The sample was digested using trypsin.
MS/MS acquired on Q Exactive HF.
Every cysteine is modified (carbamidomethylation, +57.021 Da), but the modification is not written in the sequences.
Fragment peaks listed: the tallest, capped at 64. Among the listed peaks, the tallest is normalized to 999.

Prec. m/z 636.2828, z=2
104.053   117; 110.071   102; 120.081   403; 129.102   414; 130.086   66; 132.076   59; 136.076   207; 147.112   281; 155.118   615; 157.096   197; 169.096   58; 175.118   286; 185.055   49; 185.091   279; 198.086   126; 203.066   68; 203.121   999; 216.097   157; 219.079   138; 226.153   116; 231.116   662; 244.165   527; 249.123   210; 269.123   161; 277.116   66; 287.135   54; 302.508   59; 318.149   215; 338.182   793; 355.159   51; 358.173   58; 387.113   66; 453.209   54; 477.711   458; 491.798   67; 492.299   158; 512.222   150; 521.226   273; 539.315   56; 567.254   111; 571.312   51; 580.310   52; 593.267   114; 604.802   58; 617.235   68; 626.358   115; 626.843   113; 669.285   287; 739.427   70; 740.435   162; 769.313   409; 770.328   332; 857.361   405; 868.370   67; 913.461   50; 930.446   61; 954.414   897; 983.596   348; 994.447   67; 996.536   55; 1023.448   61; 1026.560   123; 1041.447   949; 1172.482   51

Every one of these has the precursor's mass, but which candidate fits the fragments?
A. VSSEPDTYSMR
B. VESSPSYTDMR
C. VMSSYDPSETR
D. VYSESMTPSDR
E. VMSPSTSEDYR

E fits best. The b and y ion matches total 2 for A, 2 for B, 8 for C, 2 for D and 13 for E.

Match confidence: confident
Annotated peaks:
* 104.053 = imm(M)
* 136.076 = imm(Y)
* 157.096 = int SP-CO
* 175.118 = y1
* 185.091 = int SP
* 203.121 = a2
* 219.079 = int MS
* 231.116 = b2
* 318.149 = b3
* 338.182 = y2
* 453.209 = y3
* 477.711 = y8++
* 512.222 = y9-H2O++
* 521.226 = y9++
* 669.285 = y5
* 770.328 = y6
* 857.361 = y7
* 954.414 = y8
* 1041.447 = y9
* 1172.482 = y10